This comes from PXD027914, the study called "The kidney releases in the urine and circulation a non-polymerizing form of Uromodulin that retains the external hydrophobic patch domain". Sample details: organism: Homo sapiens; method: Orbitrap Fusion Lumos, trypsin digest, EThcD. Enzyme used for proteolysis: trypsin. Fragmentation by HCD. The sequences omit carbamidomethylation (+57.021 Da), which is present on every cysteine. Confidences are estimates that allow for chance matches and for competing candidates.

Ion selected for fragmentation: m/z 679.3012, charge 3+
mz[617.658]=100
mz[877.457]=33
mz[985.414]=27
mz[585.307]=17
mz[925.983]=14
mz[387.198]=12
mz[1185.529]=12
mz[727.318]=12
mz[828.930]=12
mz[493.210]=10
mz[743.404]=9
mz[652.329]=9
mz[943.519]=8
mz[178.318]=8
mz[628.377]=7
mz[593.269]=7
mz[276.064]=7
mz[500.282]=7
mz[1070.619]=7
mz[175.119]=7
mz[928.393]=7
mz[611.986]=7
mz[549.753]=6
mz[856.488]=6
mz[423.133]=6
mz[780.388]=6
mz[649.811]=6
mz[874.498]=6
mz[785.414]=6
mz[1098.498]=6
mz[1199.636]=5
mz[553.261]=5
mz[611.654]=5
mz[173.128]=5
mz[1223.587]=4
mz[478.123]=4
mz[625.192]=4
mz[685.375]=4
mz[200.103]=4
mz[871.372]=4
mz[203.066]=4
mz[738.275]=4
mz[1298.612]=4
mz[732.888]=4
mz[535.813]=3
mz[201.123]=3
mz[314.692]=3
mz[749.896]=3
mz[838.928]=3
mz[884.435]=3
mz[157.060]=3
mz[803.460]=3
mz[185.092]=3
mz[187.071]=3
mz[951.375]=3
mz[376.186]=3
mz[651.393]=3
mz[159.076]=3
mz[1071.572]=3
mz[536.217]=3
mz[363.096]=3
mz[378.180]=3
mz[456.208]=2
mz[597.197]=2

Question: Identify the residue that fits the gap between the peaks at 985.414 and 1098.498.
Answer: The interval measures 113.084 and matches leucine or isoleucine (L/I), residue mass 113.084.

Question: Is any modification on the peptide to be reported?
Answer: None to report.

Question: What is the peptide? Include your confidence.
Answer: SDCDFIISLGGGSPHDCAK
Conf.: 99%

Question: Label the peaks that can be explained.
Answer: 378.180 -> y3, 493.210 -> y4, 727.318 -> y6, 871.372 -> y8, 928.393 -> y9, 985.414 -> y10, 1098.498 -> y11, 549.753 -> y11^2+, 1185.529 -> y12, 593.269 -> y12^2+, 1298.612 -> y13, 649.811 -> y13^2+, 203.066 -> b2, 363.096 -> b3, 478.123 -> b4, 625.192 -> b5, 738.275 -> b6, 201.123 -> y2-NH3, 597.197 -> a5, 376.186 -> internal DFI, 423.133 -> internal CDF, 536.217 -> internal CDFI

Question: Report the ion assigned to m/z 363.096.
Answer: For m/z 363.096, the assignment is b3: the first 3 residues (SDC), charge 1+.

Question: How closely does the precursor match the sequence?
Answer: Theory gives m/z 679.2998; the error is then +2.1 ppm.